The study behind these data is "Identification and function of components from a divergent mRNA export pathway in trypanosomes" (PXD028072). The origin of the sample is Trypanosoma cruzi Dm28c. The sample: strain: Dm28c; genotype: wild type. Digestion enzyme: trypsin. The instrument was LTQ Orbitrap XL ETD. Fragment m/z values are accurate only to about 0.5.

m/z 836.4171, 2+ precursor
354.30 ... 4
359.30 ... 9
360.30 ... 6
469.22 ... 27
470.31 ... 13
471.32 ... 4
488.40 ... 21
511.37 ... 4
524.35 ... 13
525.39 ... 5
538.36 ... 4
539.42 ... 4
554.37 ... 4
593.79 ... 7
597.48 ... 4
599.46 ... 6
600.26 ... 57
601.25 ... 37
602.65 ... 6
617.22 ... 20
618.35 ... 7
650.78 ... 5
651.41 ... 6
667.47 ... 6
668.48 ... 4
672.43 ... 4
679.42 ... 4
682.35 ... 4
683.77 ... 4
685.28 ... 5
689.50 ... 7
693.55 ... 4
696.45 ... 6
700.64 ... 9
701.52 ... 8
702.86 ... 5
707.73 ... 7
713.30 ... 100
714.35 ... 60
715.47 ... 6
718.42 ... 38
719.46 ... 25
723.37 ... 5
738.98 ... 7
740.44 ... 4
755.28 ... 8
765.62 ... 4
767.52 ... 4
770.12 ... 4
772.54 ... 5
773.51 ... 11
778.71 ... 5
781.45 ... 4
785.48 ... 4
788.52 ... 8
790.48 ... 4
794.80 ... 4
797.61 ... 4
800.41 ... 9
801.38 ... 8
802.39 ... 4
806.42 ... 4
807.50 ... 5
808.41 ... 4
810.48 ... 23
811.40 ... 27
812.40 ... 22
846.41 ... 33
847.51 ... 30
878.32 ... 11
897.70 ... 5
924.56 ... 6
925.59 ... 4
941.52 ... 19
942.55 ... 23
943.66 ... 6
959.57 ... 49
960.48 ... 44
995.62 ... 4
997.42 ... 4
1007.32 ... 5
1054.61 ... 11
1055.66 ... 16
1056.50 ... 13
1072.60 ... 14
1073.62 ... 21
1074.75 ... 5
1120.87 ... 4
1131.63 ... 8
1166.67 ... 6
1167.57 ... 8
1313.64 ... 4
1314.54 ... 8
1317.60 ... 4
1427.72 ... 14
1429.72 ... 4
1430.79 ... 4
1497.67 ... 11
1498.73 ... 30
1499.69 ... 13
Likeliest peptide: (-17.03)-QELDMLLQTEELAR
Confidence: 0.99
Alternatives: none in contention
Precursor error: +0.7 ppm
Intensity explained: 45%
Stretches of unproven order: Q1-L3, L12-A13
Peak assignments:
- b3, 354.30
- y3, 359.30
- b4, 469.22
- y4, 488.40
- b5, 600.26
- y5, 617.22
- y5 M+1, 618.35
- a6, 685.28
- b6-NH3, 696.45
- b6, 713.30
- b6 M+1, 714.35
- y6, 718.42
- y7, 846.41
- y8-H2O, 941.52
- y8-NH3, 942.55
- y8-NH3 M+1, 943.66
- y8, 959.57
- y9-H2O, 1054.61
- b9 or y9-NH3, 1055.66
- y9, 1072.60
- b10-NH3, 1167.57
- b11, 1313.64
- b13, 1497.67